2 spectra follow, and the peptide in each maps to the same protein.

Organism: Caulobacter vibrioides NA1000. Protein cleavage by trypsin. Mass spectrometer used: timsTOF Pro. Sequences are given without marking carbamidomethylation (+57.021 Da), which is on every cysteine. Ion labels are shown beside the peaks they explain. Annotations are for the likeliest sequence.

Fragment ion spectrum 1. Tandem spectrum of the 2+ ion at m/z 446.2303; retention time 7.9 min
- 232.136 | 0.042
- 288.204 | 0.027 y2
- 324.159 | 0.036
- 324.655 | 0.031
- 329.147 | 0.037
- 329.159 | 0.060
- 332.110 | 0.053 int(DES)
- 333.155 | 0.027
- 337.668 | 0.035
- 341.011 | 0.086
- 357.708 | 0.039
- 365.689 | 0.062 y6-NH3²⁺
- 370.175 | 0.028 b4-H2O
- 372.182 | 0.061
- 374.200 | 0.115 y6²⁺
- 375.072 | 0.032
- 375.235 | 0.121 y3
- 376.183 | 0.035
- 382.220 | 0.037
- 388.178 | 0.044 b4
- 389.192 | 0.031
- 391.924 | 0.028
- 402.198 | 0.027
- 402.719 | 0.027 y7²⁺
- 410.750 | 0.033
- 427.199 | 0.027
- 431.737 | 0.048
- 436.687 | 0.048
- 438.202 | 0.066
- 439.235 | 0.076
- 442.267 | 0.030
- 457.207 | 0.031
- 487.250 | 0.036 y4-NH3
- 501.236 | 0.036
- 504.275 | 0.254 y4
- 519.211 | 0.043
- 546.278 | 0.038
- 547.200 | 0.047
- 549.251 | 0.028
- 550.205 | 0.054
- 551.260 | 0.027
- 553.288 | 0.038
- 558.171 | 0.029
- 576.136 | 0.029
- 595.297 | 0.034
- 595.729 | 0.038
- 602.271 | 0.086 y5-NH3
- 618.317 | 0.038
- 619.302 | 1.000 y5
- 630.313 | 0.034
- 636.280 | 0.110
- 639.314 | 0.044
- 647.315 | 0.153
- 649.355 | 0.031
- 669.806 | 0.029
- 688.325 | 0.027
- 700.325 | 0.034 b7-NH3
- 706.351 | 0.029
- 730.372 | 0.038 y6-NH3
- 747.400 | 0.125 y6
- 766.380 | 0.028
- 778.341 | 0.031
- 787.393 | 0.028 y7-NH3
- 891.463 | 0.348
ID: SGKDESIR - 0.99

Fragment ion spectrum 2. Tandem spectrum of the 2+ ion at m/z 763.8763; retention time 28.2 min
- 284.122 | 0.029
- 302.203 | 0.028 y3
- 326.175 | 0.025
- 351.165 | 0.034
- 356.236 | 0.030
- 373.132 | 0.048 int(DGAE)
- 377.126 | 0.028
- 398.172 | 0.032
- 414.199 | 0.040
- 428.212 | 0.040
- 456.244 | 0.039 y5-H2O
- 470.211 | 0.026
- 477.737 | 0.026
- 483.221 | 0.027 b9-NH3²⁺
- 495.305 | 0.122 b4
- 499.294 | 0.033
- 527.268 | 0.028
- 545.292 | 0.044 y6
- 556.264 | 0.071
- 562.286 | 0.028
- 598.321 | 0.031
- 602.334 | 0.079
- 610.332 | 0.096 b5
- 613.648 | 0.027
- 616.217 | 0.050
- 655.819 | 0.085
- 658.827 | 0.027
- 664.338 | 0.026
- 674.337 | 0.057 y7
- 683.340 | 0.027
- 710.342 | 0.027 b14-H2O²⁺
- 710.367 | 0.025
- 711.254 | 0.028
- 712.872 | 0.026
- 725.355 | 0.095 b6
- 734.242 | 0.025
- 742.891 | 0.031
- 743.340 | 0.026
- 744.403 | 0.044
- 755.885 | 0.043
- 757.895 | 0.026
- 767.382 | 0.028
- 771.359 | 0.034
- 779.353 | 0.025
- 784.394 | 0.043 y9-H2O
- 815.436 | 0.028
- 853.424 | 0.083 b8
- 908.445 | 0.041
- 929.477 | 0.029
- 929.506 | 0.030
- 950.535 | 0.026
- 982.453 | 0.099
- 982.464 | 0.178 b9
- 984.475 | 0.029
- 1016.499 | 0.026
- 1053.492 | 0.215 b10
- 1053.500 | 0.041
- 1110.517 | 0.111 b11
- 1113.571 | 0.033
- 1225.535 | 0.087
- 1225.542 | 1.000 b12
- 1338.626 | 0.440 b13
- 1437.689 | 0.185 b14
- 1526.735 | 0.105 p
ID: RQPIDDGAEAGDIVA - 0.99

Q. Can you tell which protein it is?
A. Large ribosomal subunit assembly factor BipA (bipA, A0A0H3C6J8).

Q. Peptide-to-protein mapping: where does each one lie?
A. RQPIDDGAEAGDIVA (267-281), SGKDESIR (555-562).

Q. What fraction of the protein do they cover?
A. 23 of 610 residues covered (4%).